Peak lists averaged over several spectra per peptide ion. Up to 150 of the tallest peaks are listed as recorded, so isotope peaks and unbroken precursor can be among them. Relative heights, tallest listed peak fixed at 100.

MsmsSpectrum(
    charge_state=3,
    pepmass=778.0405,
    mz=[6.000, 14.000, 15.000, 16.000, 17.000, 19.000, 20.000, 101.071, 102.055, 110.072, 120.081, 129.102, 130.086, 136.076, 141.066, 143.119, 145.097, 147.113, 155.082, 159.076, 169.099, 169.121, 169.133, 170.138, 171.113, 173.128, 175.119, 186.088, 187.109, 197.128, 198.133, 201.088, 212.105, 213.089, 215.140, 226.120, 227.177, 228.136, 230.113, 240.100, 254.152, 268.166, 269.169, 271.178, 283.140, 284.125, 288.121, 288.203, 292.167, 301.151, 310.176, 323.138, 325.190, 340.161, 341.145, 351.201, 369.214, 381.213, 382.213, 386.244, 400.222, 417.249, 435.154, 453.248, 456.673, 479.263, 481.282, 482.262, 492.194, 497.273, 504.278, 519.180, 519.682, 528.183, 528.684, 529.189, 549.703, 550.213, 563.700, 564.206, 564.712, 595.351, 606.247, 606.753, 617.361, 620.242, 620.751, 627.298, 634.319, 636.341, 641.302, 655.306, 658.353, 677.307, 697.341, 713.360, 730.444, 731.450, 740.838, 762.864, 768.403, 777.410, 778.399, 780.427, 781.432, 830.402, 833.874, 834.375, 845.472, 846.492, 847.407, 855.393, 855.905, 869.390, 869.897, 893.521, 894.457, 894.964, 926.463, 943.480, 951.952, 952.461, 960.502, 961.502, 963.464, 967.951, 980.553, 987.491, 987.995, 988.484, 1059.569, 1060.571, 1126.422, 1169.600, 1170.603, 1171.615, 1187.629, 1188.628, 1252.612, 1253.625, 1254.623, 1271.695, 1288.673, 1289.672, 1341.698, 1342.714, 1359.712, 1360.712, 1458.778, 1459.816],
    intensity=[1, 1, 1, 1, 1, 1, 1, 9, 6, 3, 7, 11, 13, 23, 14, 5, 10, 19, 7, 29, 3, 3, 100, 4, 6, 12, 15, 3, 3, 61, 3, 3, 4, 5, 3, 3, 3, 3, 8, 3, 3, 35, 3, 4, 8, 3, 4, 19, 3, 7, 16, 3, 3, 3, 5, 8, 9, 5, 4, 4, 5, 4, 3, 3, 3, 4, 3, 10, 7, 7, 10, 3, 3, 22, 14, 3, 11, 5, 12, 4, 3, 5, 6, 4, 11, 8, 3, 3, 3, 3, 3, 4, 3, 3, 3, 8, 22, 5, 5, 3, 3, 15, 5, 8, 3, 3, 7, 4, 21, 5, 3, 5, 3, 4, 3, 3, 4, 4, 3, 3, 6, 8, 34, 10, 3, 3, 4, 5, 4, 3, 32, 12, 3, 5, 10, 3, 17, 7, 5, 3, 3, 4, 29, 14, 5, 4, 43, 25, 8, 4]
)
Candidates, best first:
1. GEATADAAQSDALLSLGGAITAYK plus a potassium ion in place of a proton (+37.956 Da), site not determined	high
From protein: Iron uptake system component EfeO (efeO, P0AB24) | Protein positions: 117-140
What each peak is:
101.071: imm Q
102.055: imm E
129.102: y(1)-H2O
130.086: y(1)-NH3
136.076: imm Y
147.113: y(1)
159.076: a(2)
230.113: a(3)
240.100: b(3)-H2O
292.167: y(2)-H2O
310.176: y(2)
325.190: y(6)-NH3++
341.145: b(4)-H2O
381.213: y(3)
482.262: y(4)
595.351: y(5)
780.427: y(8)
781.432: y(8) isotope
893.521: y(9)
894.457: y(18)++
894.964: y(18)++ isotope
943.480: y(19)-NH3++
951.952: y(19)++
952.461: y(19)++ isotope
980.553: y(10)
987.491: y(20)++
987.995: y(20)++ isotope
988.484: y(20)++ 2nd isotope
1126.422: b(12)

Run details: Species: Escherichia coli. The peptide ions were fragmented by HCD.